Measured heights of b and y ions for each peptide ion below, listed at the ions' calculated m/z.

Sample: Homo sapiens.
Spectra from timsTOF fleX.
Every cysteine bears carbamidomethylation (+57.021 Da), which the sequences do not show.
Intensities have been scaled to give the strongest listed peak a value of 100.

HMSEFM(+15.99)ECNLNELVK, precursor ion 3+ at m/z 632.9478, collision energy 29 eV
454.667   95 b7²⁺
488.308   27 y4
495.258   100 y8²⁺
602.351   35 y5
633.297   55 y10²⁺
648.246   47 b10²⁺
715.435   81 y6
779.285   52 b6
829.478   61 y7
908.328   67 b7
989.508   35 y8
1068.358   35 b8
1538.571   24 b12

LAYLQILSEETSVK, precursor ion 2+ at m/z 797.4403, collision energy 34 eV
348.192   19 b3
434.261   32 y4
461.276   53 b4
563.304   17 y5
589.334   47 b5
692.346   48 y6
702.419   48 b6
779.378   100 y7
815.503   38 b7
892.462   46 y8
1005.546   29 y9
1133.605   73 y10
1246.689   41 y11

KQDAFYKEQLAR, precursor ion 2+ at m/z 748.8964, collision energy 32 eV
372.188   55 b3
590.293   41 b5
907.500   42 y7
1054.568   100 y8
1125.605   39 y9
1240.632   17 y10

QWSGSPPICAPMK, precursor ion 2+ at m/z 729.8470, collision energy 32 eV
315.145   55 b2
375.206   100 y3
402.177   9 b3
446.243   48 y4
546.231   65 b5
606.274   69 y5
643.283   53 b6
719.358   29 y6
816.411   48 y7
913.463   75 y8
1000.495   14 y9
1057.517   74 y10
1084.488   50 b10
1144.549   21 y11

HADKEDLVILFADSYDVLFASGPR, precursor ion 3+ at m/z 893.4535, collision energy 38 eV
454.727   100 b8²⁺
487.262   38 y5
567.811   77 b10²⁺
634.331   11 y6
747.415   28 y7
961.510   49 y9
1124.573   60 y10
1134.615   56 b10
1326.632   47 y12

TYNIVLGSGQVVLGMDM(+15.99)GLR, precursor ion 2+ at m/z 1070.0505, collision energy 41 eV
379.161   42 b3
492.245   100 b4
492.260   38 y4
591.314   60 b5
607.287   64 y5
704.398   37 b6
761.419   19 b7
795.349   79 y7
848.451   58 b8
908.433   43 y8
1007.501   41 y9
1132.600   57 b11
1291.650   42 y12
1344.752   36 b13
1401.774   54 b14
1435.703   9 y14

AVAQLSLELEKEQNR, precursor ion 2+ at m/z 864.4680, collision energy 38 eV
546.263   100 y4
803.401   59 y6
812.451   59 b8
1045.527   53 y8
1245.643   24 y10

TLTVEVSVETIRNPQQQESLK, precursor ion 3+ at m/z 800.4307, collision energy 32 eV
316.187   39 b3
544.298   58 b5
614.326   35 y10²⁺
643.366   39 b6
721.392   70 y12²⁺
721.896   52 b13²⁺
730.398   8 b7
785.913   26 y13²⁺
835.447   54 y14²⁺
860.447   7 y7
878.963   93 y15²⁺
928.497   37 y16²⁺
957.500   19 y8
993.019   36 y17²⁺
1042.553   66 y18²⁺
1070.548   48 b19²⁺
1093.077   100 y19²⁺
1172.641   28 b11

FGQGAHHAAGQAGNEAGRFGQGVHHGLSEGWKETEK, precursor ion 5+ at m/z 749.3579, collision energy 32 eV
368.170   64 b7²⁺
439.207   55 b9²⁺
439.224   37 y7²⁺
461.214   59 b5
467.718   91 b10²⁺
506.246   34 y4
531.747   65 b11²⁺
567.265   100 b12²⁺
598.273   18 b6
632.314   54 y11²⁺
652.798   98 b14²⁺
700.844   79 y12²⁺
717.319   38 b15²⁺
735.332   67 b7
752.837   36 b16²⁺
769.373   50 y13²⁺
877.406   32 b9
877.441   21 y7
934.428   21 b10
1006.484   70 y8
1053.984   81 b22²⁺
1093.516   41 y9
1103.518   45 b23²⁺
1155.572   64 y21²⁺
1206.600   36 y10
1263.622   20 y11

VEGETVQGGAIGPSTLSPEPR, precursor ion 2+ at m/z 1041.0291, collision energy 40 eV
585.299   30 y5
1040.537   57 y10
1041.521   100 b11
1098.543   40 b12
1195.595   20 b13